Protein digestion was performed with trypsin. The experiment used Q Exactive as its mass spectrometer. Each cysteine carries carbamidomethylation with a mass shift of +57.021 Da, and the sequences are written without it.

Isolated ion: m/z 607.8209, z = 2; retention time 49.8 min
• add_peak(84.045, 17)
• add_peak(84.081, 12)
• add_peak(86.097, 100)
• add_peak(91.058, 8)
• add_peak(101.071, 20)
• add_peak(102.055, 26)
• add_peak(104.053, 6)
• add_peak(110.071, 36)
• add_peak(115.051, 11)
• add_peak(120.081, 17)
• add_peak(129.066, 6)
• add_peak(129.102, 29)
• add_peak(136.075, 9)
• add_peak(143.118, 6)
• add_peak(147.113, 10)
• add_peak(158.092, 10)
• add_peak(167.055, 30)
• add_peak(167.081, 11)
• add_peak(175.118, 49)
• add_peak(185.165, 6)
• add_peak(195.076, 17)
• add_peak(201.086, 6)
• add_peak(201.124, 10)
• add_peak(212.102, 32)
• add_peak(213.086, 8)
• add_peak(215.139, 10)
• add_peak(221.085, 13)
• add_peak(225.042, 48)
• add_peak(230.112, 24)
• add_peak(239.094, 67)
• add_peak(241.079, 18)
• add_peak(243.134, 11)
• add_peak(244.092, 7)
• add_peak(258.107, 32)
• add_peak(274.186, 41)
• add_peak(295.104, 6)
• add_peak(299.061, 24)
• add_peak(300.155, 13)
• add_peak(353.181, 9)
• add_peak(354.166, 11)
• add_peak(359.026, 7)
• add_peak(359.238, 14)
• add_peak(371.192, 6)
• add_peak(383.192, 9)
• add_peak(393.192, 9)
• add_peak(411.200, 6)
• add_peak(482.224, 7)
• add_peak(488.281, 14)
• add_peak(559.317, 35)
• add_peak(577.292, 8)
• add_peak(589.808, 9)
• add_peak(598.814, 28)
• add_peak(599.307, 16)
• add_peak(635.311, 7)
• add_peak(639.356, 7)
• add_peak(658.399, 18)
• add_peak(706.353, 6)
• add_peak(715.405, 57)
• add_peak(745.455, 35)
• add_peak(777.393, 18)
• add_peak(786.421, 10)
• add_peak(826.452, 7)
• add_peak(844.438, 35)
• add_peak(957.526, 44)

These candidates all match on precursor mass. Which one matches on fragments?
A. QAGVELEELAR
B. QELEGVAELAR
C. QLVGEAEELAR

B; QELEGVAELAR.

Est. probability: 99%
Labelled peaks:
84.045: imm. E-H2O
86.097: imm. L/I
101.071: a1
102.055: imm. E
158.092: y1-NH3
175.118: y1
201.086: AE internal
215.139: EL-CO internal
230.112: a2
241.079: b2-NH3
243.134: EL internal
258.107: b2
300.155: LEG internal
353.181: b3-H2O
354.166: b3-NH3
359.238: y3
371.192: b3
482.224: b4-H2O
488.281: y4
559.317: y5
598.814: parent-H2O++
599.307: parent-NH3++
715.405: y7
844.438: y8
957.526: y9